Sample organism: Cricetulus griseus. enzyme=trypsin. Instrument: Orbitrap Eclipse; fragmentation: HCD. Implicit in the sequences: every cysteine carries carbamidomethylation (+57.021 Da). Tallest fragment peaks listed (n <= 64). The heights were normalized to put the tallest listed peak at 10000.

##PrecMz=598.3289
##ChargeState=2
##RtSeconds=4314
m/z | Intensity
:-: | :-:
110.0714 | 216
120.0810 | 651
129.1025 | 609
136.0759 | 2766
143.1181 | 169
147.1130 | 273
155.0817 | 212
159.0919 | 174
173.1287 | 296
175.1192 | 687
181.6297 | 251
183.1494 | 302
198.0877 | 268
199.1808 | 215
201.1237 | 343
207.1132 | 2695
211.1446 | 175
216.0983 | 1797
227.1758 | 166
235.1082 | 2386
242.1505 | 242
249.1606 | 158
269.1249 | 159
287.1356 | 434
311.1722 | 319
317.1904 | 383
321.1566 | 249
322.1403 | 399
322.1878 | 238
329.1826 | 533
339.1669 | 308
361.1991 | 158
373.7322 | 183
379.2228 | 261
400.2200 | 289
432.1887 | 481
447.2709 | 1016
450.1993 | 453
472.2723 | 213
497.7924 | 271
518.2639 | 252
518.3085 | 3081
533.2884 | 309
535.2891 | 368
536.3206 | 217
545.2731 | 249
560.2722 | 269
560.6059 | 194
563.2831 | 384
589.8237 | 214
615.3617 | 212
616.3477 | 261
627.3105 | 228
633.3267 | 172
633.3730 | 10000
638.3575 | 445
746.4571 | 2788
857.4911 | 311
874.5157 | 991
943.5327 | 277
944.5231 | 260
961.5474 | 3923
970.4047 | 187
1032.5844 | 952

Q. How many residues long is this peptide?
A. A total of 10 residues.

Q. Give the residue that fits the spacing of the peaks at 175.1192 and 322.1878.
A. That is a gap of 147.0686, so it matches phenylalanine (F) (residue mass 147.0684).

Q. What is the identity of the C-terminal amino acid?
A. Arginine, symbol R.

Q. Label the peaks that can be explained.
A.
  633.3730 y5
  961.5474 y8
  518.3085 y4-H2O
  746.4571 y6
  136.0759 immonium Y
  207.1132 a2
  235.1082 b2
  216.0983 internal SQ
  874.5157 y7
  1032.5844 y9
  175.1192 y1
  120.0810 immonium F
  329.1826 internal SQL
  432.1887 b4-H2O
  450.1993 b4
  287.1356 internal ASQ
  322.1403 b3
  563.2831 b5
  317.1904 y5 2+
  535.2891 a5
  311.1722 internal SQL-H2O
  857.4911 y7-NH3
  183.1494 internal LP-CO
  400.2200 internal ASQL
  943.5327 y8-H2O
  198.0877 internal SQ-H2O
  616.3477 y5-NH3
  944.5231 y8-NH3
  545.2731 b5-H2O
  242.1505 internal QL
  322.1878 y2
  536.3206 y4
  472.2723 y8-H2O 2+
  615.3617 y5-H2O
  373.7322 y6 2+
  211.1446 internal LP
  269.1249 internal ASQ-H2O

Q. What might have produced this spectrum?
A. YASQLPTLFR
Match probability: 0.99
Runners-up: none

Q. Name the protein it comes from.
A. Proline-, glutamic acid- and leucine-rich protein 1 (Pelp1, A0A8C2LCM9), residues 161 to 170; it is shared, with other genes numbering 1.

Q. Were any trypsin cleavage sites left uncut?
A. No site was missed.

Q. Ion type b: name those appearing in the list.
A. b2, b3, b4 and b5.